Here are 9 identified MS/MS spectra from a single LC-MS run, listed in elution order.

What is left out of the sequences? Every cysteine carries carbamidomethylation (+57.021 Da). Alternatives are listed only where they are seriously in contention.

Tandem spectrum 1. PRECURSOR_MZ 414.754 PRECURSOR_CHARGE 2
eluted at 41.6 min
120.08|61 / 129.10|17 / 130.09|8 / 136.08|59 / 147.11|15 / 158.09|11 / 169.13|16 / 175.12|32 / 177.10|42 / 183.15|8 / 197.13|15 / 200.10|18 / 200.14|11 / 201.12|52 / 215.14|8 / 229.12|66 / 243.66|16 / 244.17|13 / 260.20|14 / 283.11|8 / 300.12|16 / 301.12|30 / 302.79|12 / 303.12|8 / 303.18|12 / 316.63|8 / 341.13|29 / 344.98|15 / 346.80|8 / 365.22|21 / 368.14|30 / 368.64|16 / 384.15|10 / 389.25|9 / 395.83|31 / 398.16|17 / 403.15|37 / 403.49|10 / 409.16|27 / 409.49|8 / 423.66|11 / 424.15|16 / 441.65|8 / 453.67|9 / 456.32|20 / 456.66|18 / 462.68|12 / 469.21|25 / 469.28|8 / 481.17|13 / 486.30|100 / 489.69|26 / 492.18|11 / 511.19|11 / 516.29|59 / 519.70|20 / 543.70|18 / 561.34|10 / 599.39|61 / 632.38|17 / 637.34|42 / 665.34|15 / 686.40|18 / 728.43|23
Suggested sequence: VELPLTR with an M+1 precursor (confidence 99%)
Intensity explained: 27%
Assignments:
- y1, 175.12
- y3, 389.25
- y4, 486.30
- y4^2, 243.66
- y5, 599.39
- y6, 728.43
- b2, 229.12
- y1-NH3, 158.09
- y4-NH3, 469.28
- a2, 201.12

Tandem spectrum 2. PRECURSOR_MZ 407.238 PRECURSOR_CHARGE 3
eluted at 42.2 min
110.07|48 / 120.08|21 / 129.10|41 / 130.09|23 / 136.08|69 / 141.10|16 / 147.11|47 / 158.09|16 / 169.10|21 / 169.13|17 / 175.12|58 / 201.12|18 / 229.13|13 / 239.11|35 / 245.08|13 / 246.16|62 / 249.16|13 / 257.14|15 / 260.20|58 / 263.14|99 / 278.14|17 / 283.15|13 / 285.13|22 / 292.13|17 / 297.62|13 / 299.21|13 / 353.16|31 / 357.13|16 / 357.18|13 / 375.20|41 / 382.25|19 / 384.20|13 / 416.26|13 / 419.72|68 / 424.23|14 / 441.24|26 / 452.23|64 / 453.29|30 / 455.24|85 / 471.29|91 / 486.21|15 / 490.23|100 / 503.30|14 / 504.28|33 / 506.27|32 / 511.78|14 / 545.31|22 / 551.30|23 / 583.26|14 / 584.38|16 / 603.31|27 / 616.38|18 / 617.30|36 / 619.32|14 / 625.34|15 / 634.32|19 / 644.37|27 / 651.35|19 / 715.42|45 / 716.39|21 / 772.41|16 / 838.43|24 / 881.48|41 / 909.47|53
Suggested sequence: KGITALQMDIK with an M+2 precursor (confidence 99%)
Intensity explained: 23%
Assignments:
- y1, 147.11
- y2, 260.20
- y4, 506.27
- y5, 634.32
- b3, 299.21
- b5, 471.29
- b6, 584.38
- y1-H2O, 129.10
- y1-NH3, 130.09
- y5-NH3, 617.30
- b2-NH3, 169.10
- b3-H2O^2, 141.10
- b4-H2O, 382.25
- b5-H2O, 453.29

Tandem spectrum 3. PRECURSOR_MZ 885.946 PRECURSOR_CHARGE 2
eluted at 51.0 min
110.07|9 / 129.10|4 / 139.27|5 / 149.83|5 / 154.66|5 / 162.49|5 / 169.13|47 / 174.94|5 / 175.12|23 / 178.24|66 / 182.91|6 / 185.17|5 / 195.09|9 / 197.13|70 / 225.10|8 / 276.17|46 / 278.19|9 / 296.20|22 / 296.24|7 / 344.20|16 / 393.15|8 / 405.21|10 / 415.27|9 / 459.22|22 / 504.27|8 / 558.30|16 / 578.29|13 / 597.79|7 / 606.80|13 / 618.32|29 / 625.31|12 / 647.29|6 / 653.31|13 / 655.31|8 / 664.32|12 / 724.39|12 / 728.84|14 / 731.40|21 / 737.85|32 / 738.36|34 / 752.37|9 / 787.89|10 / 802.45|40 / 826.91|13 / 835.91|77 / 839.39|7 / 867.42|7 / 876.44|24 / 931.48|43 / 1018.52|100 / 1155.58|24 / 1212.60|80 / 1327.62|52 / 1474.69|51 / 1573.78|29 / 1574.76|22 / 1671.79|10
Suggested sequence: VPVFN[+0.9840]GHSEAINVETR with an M+1 precursor (confidence 90%)
Intensity explained: 83% | Taxon: Moorella thermoacetica
Assignments:
- y1, 175.12
- y2, 276.17
- y3, 405.21
- y4, 504.27
- y5, 618.32
- y6, 731.40
- y7, 802.45
- y8, 931.48
- y9, 1018.52
- y10, 1155.58
- y10^2, 578.29
- y11, 1212.60
- y11^2, 606.80
- y12, 1327.62
- y12^2, 664.32
- y13, 1474.69
- y13^2, 737.85
- y14, 1573.78
- y15^2, 835.91
- b2, 197.13
- b3, 296.20
- b5, 558.30
- b7, 752.37
- b8, 839.39
- y11-H2O^2, 597.79
- y12-H2O^2, 655.31
- y13-H2O^2, 728.84
- y15-H2O^2, 826.91
- b3-H2O, 278.19
- a2, 169.13
- parent-H2O^2, 876.44
- internal GH, 195.09
- internal HS, 225.10
- internal PVF, 344.20
- internal PVFN[+0.9840], 459.22
- imm(H), 110.07
- y13^2 isotope, 738.36

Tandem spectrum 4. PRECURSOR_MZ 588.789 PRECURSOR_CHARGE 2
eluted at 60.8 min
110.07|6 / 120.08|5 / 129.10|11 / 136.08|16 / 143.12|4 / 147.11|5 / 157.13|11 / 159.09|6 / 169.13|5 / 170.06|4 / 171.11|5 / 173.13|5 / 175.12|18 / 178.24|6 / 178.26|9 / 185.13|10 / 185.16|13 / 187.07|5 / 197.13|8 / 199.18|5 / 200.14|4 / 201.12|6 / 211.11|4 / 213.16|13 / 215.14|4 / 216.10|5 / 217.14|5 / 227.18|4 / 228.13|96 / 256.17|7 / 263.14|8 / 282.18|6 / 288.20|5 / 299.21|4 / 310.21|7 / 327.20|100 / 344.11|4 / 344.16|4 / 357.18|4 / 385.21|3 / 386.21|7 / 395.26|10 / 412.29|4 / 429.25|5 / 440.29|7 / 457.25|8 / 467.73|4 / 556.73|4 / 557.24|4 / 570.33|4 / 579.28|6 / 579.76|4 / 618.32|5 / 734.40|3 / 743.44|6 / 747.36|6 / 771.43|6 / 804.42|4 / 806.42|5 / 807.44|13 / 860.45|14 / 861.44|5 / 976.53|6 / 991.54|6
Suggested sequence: WELEDQSLR with an M+1 precursor (confidence 85%)
Intensity explained: 10%
Assignments:
- y1, 175.12
- y2, 288.20
- y5, 618.32
- y6, 747.36
- y7, 860.45
- parent-H2O^2, 579.28
- imm(W), 159.09

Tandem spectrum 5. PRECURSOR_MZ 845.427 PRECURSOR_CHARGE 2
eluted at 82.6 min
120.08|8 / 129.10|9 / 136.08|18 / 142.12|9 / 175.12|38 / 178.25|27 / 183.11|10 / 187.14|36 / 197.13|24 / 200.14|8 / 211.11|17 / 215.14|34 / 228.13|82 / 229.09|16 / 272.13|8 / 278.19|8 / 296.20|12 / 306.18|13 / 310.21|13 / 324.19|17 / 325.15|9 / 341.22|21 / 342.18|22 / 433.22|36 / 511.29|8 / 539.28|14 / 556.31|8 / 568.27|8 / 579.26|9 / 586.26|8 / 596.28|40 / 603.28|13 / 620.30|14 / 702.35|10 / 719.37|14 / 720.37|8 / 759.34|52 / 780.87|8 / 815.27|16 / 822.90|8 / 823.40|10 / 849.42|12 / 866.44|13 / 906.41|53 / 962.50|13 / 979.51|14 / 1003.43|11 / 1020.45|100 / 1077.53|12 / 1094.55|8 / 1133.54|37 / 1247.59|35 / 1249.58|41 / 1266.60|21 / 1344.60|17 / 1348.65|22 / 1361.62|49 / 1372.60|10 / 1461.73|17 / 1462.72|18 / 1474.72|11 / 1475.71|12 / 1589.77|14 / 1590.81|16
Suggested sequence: ITINNLNFYYGSNR with an M+1 precursor (confidence 99%)
Intensity explained: 59%
Assignments:
- y1, 175.12
- y4, 433.22
- y5, 596.28
- y6, 759.34
- y7, 906.41
- y8, 1020.45
- y9, 1133.54
- y10, 1247.59
- y11, 1361.62
- y12, 1474.72
- b2, 215.14
- b5, 556.31
- y2-NH3, 272.13
- y8-NH3, 1003.43
- y11-NH3, 1344.60
- b2-H2O, 197.13
- b3-H2O, 310.21
- b5-NH3, 539.28
- a2, 187.14
- internal IN-CO, 200.14
- internal IN, 228.13
- internal NN, 229.09
- internal INN, 342.18
- imm(F), 120.08
- imm(Y), 136.08

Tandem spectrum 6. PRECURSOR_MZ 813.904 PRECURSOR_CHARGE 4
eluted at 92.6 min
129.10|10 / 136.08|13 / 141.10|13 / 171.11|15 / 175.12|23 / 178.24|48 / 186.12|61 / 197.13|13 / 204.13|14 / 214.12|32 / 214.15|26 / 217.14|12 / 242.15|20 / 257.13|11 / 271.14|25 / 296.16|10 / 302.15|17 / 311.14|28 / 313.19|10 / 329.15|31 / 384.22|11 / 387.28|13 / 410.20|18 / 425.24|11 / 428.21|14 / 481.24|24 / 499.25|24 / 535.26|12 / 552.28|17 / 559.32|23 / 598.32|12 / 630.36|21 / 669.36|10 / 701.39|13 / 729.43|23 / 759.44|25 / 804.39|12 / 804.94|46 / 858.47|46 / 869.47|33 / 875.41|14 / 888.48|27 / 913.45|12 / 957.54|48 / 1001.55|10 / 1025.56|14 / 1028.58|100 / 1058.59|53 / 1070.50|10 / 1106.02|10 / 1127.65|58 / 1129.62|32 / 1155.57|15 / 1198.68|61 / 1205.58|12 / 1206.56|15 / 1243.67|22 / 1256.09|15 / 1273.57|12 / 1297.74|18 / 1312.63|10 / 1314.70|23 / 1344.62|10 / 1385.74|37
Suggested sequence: NVGLMILTGAAAHCEHGNHIAHALVEMAEGK with an M+1 precursor (confidence 90%)
Intensity explained: 18% | Taxon: Moorella thermoacetica
Assignments:
- y2, 204.13
- y5, 535.26
- y11, 1155.57
- y19^2, 1070.50
- y20^2, 1106.02
- y23^2, 1205.58
- y24^2, 1256.09
- y25^2, 1312.63
- y25^3, 875.41
- b2, 214.12
- b3, 271.14
- b4, 384.22
- y1-H2O, 129.10
- y17-NH3^2, 913.45
- a2, 186.12

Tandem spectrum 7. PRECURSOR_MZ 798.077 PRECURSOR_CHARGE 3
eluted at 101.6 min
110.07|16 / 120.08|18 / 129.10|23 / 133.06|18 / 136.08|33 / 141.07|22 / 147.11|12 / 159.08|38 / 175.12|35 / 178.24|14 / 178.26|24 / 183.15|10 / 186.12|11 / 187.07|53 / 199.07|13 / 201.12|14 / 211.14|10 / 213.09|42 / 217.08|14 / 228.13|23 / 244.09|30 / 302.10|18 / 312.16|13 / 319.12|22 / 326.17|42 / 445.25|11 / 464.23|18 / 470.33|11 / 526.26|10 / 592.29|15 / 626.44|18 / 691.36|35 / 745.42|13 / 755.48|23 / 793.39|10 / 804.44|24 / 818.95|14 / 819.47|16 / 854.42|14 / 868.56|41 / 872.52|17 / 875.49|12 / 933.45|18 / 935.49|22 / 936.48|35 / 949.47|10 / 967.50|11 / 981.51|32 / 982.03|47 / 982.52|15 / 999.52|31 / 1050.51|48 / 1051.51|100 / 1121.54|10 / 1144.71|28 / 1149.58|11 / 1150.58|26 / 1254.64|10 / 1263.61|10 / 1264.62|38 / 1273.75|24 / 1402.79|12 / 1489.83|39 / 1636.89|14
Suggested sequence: GEDQPDLFSEEYLLERPLLK with an M+1 precursor (confidence 99%)
Intensity explained: 33%
Assignments:
- y1, 147.11
- y4, 470.33
- y5, 626.44
- y6, 755.48
- y7, 868.56
- y9, 1144.71
- y10, 1273.75
- y11, 1402.79
- y12, 1489.83
- y12^2, 745.42
- y13, 1636.89
- y13^2, 818.95
- y14^2, 875.49
- b2, 187.07
- b3, 302.10
- y1-H2O, 129.10
- a2, 159.08
- internal PDL, 326.17
- imm(F), 120.08
- imm(Y), 136.08

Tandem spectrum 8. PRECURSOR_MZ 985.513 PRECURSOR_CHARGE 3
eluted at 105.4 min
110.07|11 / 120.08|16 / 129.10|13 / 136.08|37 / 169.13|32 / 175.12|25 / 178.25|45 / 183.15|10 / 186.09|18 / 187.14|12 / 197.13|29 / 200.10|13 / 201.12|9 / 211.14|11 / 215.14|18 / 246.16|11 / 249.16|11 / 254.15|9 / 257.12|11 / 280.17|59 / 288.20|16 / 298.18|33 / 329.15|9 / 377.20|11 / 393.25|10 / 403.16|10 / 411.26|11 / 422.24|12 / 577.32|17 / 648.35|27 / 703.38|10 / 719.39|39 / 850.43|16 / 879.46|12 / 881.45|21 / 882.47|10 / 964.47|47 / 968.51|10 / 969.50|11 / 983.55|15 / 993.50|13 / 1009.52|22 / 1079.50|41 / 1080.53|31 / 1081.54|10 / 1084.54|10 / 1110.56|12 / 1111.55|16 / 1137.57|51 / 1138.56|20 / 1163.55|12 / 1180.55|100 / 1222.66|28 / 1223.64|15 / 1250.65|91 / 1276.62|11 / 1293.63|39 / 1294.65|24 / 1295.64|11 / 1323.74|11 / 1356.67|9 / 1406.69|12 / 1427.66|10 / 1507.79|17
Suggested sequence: LTTWELHQAGIPVTLITDNMAATVMAR with an M+1 precursor (confidence 99%)
Intensity explained: 55%
Assignments:
- y1, 175.12
- y2, 246.16
- y3, 377.20
- y5, 577.32
- y6, 648.35
- y7, 719.39
- y8, 850.43
- y9, 964.47
- y10, 1079.50
- y11, 1180.55
- y12, 1293.63
- b2, 215.14
- b7, 881.45
- b8, 1009.52
- b10, 1137.57
- b11, 1250.65
- b2-H2O, 197.13
- b3-H2O, 298.18
- a2, 187.14
- a11, 1222.66
- internal IP-CO, 183.15
- internal QA, 200.10
- internal VT, 201.12
- internal IP, 211.14
- internal QAG, 257.12
- internal IPVT, 411.26
- imm(H), 110.07

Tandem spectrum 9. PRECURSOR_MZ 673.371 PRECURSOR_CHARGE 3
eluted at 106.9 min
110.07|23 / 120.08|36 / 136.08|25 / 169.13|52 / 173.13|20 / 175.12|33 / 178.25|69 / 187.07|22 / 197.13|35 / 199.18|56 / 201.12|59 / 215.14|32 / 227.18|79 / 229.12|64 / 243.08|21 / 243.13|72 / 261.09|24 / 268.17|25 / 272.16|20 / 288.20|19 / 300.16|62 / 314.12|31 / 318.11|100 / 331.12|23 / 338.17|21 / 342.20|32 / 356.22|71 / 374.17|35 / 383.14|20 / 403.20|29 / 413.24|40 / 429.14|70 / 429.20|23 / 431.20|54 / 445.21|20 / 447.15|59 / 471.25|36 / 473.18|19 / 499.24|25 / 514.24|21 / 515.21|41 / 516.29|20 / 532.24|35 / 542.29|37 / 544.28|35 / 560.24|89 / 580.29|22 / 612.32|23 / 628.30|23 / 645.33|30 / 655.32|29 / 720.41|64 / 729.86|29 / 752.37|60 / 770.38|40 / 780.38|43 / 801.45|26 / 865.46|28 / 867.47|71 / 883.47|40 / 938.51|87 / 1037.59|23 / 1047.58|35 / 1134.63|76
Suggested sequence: HDVFLGTLPVAFGEVFLR with an M+1 precursor (confidence 99%)
Intensity explained: 27%
Assignments:
- y1, 175.12
- y2, 288.20
- y6, 720.41
- y7, 867.47
- y8, 938.51
- y9, 1037.59
- y10, 1134.63
- b4, 499.24
- b5, 612.32
- b7, 770.38
- b8, 883.47
- b16^2, 865.46
- b7-H2O, 752.37
- internal PVA, 268.17
- internal LGT, 272.16
- imm(H), 110.07
- imm(F), 120.08

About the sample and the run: Source organism: Moorella thermoacetica ATCC 39073. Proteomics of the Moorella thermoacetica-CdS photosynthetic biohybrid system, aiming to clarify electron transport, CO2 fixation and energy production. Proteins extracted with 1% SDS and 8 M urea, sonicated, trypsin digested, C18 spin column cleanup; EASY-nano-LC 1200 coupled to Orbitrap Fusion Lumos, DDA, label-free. Conditions of this sample: strain: ATCC 39073. Digestion was done with trypsin. Which instrument and fragmentation? Orbitrap Fusion Lumos and HCD.